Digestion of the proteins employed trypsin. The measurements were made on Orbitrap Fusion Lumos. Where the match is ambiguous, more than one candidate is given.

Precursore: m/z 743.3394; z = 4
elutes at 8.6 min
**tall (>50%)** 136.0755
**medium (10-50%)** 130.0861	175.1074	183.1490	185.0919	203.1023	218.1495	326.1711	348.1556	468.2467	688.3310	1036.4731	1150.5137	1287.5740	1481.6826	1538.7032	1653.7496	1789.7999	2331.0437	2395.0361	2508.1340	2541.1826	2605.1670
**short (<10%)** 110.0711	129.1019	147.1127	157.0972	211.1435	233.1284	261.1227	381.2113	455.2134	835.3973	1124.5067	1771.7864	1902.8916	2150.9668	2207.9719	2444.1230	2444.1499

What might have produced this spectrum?
1. TTYPIDETM[Oxidation]IHNGPPHNSNFGYSYAK | very high

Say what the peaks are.
imm Y 136.0755, internal-PI-CO 183.1490, y16 1789.7999, y21 2395.0361, y10 1150.5137, y21-CH4SO 2331.0437, b2 203.1023, y1-NH3 130.0861, b2-H2O 185.0919, b3-H2O 348.1556, a2 175.1074, y9 1036.4731, y23-CH4SO 2541.1826, y23 2605.1670, y14 1538.7032, y22 2508.1340, y13 1481.6826, internal-PID 326.1711, y11 1287.5740, y6 688.3310, y2 218.1495, y4 468.2467, internal-PI 211.1435, y17 1902.8916, y1 147.1127, y1-H2O 129.1019, y19 2150.9668, y16-H2O 1771.7864, y7 835.3973, imm H 110.0711, internal-PIDE 455.2134, internal-YP-CO 233.1284, y3 381.2113, y22-CH4SO 2444.1230, internal-YP 261.1227

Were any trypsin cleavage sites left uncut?
There are none.

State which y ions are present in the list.
y1, y2, y3, y4, y6, y7, y9, y10, y11, y13, y14, y16, y17, y19, y21, y22 and y23.

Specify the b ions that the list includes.
b2.

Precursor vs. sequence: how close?
The theoretical m/z is 743.3395, which gives an error of -0.2 ppm.